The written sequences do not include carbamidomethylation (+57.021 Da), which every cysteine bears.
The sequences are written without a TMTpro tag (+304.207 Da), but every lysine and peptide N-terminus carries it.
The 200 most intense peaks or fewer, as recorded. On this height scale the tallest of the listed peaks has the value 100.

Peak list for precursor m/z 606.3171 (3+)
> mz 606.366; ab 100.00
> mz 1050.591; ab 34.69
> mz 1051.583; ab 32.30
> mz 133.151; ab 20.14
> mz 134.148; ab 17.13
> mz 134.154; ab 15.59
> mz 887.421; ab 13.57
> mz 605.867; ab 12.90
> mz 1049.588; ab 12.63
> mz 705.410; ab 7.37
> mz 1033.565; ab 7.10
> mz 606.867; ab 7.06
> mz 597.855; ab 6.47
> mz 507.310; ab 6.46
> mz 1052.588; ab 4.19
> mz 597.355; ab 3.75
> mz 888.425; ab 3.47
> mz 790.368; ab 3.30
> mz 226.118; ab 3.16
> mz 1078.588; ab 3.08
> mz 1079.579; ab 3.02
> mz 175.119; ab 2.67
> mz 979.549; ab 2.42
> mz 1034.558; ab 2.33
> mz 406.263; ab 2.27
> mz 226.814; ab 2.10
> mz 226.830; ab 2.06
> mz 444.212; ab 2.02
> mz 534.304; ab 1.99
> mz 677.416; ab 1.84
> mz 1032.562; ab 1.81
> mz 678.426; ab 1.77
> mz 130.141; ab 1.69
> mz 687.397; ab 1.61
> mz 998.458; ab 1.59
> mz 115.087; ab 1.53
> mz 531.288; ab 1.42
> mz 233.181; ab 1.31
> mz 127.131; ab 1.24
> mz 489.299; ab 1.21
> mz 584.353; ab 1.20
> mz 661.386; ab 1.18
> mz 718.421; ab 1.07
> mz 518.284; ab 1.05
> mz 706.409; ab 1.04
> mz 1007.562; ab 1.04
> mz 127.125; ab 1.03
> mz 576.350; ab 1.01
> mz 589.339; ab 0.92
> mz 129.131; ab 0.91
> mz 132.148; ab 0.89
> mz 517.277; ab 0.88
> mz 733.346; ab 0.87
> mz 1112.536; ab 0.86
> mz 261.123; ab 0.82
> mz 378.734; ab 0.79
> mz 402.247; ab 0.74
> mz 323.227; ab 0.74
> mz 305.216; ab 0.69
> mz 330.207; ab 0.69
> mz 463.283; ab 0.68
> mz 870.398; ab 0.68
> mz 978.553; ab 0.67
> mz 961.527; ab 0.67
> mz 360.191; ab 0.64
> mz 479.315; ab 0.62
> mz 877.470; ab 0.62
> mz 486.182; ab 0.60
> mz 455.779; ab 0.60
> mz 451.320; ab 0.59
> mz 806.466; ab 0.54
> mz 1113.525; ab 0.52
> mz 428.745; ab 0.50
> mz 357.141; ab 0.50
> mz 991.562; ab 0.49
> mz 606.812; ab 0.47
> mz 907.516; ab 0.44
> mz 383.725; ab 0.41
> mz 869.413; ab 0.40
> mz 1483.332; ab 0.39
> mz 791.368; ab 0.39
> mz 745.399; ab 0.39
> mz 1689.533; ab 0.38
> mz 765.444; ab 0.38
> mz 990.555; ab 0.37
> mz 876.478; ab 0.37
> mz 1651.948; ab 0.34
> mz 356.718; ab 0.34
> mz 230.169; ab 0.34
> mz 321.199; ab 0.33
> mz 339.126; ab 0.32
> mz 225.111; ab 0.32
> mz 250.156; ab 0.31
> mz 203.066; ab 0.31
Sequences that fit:
  TTPTPQPGSDEINR (secure)
Modifications: only the fixed ones
Elemental formula: C70[13C]7H126N20[15N]2O28
Theoretical neutral mass: 1815.9287 Da
Precursor neutral mass: 1815.929 Da
Annotation:
133.151	tag reporter
134.148	tag reporter
134.154	tag reporter
887.421	y8
705.410	b4
507.310	b2
888.425	y8 iso1
790.368	y7
175.119	y1
406.263	b1
444.212	y8^2
677.416	a4
130.141	tag reporter
687.397	b4-H2O
998.458	y9-NH3
531.288	y4
127.131	tag reporter
489.299	b2-H2O
706.409	b4 iso1
127.125	tag reporter
129.131	tag reporter
132.148	tag reporter
733.346	y6
1112.536	y10
402.247	y3
305.216	cleaved tag
870.398	y8-NH3
479.315	a2
486.182	int(PGSDE)
357.141	int(PGSD)
869.413	y8-H2O
791.368	y7 iso1

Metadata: Proteolysis was carried out with trypsin. Spectrometer: Orbitrap Fusion Lumos.